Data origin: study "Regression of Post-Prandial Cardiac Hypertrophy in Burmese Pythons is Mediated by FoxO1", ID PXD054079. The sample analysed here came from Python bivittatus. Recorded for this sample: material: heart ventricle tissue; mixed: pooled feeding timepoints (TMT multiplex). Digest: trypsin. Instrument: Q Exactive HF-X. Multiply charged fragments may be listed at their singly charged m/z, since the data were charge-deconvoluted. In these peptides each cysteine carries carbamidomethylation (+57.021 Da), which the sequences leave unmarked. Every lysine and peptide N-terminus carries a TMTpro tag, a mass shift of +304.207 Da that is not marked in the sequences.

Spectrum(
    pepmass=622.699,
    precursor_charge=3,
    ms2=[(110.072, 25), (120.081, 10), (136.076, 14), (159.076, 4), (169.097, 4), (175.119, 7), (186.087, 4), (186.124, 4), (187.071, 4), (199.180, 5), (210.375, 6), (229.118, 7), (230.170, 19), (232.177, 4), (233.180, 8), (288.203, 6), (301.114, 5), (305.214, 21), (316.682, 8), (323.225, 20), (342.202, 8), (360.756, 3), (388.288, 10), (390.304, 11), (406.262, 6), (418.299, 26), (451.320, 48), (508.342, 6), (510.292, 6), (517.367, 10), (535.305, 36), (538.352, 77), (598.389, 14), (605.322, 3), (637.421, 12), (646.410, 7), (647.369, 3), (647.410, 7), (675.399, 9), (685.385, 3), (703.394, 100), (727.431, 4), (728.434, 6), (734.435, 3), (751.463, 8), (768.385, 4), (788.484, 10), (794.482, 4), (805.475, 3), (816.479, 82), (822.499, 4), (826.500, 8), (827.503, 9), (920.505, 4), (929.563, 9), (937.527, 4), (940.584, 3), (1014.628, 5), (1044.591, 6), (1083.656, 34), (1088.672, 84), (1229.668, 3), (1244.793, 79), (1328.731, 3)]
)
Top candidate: TEPALIDANVSK (0.99)
PTMs: only the fixed ones | Bonds covered: 10 of 11 | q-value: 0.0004 | Observed mass: 1865.075 Da | Order taken from the database: P3-A4
Matched peaks:
  703.394 b4
  816.479 b5
  538.352 y2
  451.320 y1
  535.305 b2
  305.214 tag ion
  637.421 y3
  788.484 a5
  929.563 b6
  675.399 a4
  751.463 y4
  342.202 int LID
  229.118 int ID
  406.262 b1
  1044.591 b7
  510.292 int PALID
  301.114 int DAN
  187.071 int DA
  159.076 int DA-CO
  920.505 y6-NH3
  186.087 int AN
  822.499 y5
  937.527 y6
  169.097 int PA
  805.475 y5-NH3
  1328.731 b10
  734.435 y4-NH3
  1229.668 b9
  685.385 b4-H2O